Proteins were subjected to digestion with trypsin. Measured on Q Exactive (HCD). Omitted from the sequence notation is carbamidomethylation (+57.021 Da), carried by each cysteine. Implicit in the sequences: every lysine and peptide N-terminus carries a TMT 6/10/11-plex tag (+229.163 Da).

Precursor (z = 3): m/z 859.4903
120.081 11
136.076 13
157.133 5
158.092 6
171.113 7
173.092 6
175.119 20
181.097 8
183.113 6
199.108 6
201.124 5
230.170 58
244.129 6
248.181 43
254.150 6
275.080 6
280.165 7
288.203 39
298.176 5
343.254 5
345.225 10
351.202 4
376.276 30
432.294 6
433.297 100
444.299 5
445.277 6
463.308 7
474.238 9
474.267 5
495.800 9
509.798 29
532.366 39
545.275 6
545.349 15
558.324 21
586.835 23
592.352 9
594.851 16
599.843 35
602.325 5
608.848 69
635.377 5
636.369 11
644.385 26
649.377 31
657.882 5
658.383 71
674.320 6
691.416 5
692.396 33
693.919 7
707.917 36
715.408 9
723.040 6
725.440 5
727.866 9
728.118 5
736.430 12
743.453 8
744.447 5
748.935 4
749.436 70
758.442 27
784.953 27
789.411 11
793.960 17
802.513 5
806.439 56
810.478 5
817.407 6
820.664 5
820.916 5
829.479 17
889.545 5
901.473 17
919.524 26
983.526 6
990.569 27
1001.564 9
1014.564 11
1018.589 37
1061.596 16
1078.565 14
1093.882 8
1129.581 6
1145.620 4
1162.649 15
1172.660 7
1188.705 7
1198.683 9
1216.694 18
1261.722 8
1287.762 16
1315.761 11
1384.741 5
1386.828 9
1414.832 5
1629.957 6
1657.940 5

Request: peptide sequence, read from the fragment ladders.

The neutral mass of the precursor (m/z 859.4903, 3+) is 2575.449 Da.

Reading the y ions from the C-terminus, with water plus a proton (19.018) as the start:
y1 376.276: +357.258 = K(+229.16)
y2 433.297: +57.021 = G
y3 532.366: +99.069 = V
y4 692.396: +160.030 = C(+57.02)
y5 806.439: +114.043 = N
y6 919.524: +113.085 = L/I
y7 990.569: +71.045 = A
y8 1061.596: +71.027 = A
y9 1162.649: +101.053 = T
y10 1261.722: +99.073 = V
From the last y ion to the whole peptide (MH+): 1314.73 = residues left unassigned

The b-ion series, read from the N-terminus, with a start of 1.007 (one proton):
b 802.513: +801.506 = residues left unassigned
b 889.545: +87.032 = S
b 1018.589: +129.044 = E
b 1216.694: +198.105 = maybe P + T; order not shown
b 1315.761: +99.067 = V
b 1414.832: +99.071 = V
b 1657.940: +243.108 = maybe G + W; order not shown

Sequence with mass gaps: <801.506>SE<198.105>VVTAALNCVGK. Read L as L or I.

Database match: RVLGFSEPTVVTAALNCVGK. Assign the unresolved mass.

[TMT6plex]-RVLGF accounts for the 801.506 gap (calc. 801.506).
PT accounts for the 198.105 gap (calc. 198.100).
Whole peptide: calculated 2575.456 Da, measured 2575.449.

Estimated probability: 0.99
Fragment annotation:
433.297	y2
658.383	b10^2
749.436	b12-H2O^2
608.848	b9^2
230.170	whole tag
806.439	y5
532.366	y3
1018.589	b7
707.917	b11^2
599.843	b9-H2O^2
692.396	y4
649.377	b10-H2O^2
376.276	y1
509.798	b7^2
784.953	b13-H2O^2
758.442	b12^2
990.569	y7
919.524	y6
558.324	b8^2
1216.694	b9
793.960	b13^2
829.479	b14^2
1061.596	y8
1287.762	a10
1162.649	y9
1315.761	b10
120.081	F immonium
789.411	y5-NH3
1198.683	b9-H2O
1001.564	b7-NH3
1386.828	a11
1261.722	y10
181.097	internal PT-H2O
171.113	internal LG
280.165	internal PTV-H2O
183.113	internal TV-H2O
275.080	internal NC
1629.957	a14
173.092	internal TA
199.108	internal PT
244.129	internal TAA
445.277	b6^2
889.545	b6
201.124	internal TV
1414.832	b11
1657.940	b14
802.513	b5
298.176	internal PTV
1145.620	y9-NH3